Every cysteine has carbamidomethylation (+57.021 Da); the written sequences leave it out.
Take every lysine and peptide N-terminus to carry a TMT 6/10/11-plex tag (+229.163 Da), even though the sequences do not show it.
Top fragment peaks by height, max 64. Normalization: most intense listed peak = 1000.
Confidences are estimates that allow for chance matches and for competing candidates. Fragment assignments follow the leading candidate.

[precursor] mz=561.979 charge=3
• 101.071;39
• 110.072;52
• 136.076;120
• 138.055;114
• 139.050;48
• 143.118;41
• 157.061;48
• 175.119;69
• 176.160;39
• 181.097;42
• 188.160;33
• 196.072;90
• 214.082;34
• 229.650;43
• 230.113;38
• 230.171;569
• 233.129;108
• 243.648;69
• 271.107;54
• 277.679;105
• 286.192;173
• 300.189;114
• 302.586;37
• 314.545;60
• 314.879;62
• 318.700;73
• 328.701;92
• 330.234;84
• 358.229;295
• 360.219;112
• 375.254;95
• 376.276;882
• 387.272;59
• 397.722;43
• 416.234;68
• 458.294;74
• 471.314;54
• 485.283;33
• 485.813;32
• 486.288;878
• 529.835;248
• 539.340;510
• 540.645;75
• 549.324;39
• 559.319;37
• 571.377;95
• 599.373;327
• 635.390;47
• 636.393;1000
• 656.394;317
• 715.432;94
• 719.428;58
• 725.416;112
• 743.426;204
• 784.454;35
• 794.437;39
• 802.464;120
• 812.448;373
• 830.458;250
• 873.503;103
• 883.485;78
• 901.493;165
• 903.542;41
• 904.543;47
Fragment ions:
mz,ion
101.07,imm Q
136.08,imm Y
230.17,intact tag
318.70,y(3)(2+)
330.23,a(1)
358.23,b(1)
376.28,y(1)
458.29,a(2)
486.29,b(2)
539.34,y(2)
540.65,parent-CH4SO(3+)
571.38,a(3)
599.37,b(3)
636.39,y(3)
656.39,b(4)
715.43,a(5)
719.43,y(4)-CH4SO
725.42,b(5)-H2O
743.43,b(5)
802.46,a(6)
812.45,b(6)-H2O
830.46,b(6)
873.50,a(7)
883.49,b(7)-H2O
901.49,b(7)
Proposed peptide: QQIGSSAM[+15.9949]PYK
Assignment confidence: 99%
Modifications: oxidation on M8 | Molecular formula: C68[13C]8H124N16[15N]2O22S | Theoretical neutral mass: 1682.9067 Da | Intensity explained: 73% | Protein match: Adenylosuccinate lyase (Adsl, P54822) | Protein positions: 285-295 | Species: Mus musculus | Precursor neutral mass: 1682.915 Da

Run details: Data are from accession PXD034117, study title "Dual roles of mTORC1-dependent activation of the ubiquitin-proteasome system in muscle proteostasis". Sample from Mus musculus. The sample: material: skeletal muscle. Enzyme used for proteolysis: trypsin. Spectra from Q Exactive HF.